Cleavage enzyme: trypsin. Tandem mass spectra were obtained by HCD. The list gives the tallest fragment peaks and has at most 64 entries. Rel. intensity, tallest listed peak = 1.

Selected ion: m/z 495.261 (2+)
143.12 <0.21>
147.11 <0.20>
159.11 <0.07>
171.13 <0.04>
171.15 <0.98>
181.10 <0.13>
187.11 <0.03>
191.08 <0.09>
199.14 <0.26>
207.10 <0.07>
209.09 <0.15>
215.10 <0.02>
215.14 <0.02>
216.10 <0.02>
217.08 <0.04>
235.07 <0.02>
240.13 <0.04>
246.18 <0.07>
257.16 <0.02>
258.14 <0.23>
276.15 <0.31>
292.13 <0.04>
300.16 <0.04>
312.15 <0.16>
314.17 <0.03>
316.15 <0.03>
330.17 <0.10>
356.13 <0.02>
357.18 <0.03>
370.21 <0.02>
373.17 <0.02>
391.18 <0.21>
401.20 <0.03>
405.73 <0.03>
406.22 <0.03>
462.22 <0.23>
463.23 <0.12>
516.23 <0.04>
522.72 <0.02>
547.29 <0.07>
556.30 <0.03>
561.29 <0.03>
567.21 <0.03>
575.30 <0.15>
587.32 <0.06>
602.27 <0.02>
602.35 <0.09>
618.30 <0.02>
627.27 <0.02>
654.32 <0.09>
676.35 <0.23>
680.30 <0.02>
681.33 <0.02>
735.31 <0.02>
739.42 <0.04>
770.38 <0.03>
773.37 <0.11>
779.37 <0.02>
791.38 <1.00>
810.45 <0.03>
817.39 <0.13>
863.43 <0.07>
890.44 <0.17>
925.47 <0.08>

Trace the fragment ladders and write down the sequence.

The neutral mass calculated from the precursor m/z 495.261 and charge 2+ is 988.507 Da.

y series (read from the C-terminus; start 19.018, water plus a proton):
y1 147.11: +128.09 = K
y2 276.15: +129.04 = E
y3 391.18: +115.03 = D
y4 462.22: +71.04 = A
y5 575.30: +113.08 = L/I
y6 676.35: +101.05 = T
y7 791.38: +115.03 = D
y8 890.44: +99.06 = V
Gap from the last y ion to MH+: 99.07 = V

Stepping through the b ions from the N-terminus, beginning from a proton (1.007):
b2 199.14: +198.13 = a gap consistent with V + V
b3 314.17: +115.03 = D

The match is the peptide VVDTLADEK. Its calculated mass is 988.508 Da. Note that the steps do not separate L from I.

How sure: confident
Explained peaks: y1 147.11, y2 276.15, y3 391.18, y4 462.22, y5 575.30, y6 676.35, y7 791.38, y8 890.44, b2 199.14, b3 314.17, y2-H2O 258.14, y3-H2O 373.17, y6-NH3++ 330.17, y7-H2O 773.37, a2 171.15, internal-VD-CO 187.11, internal-VD 215.10, internal-TL 215.14, internal-DT 217.08, internal-LAD 300.16, internal-VDT 316.15, internal-DTLA 401.20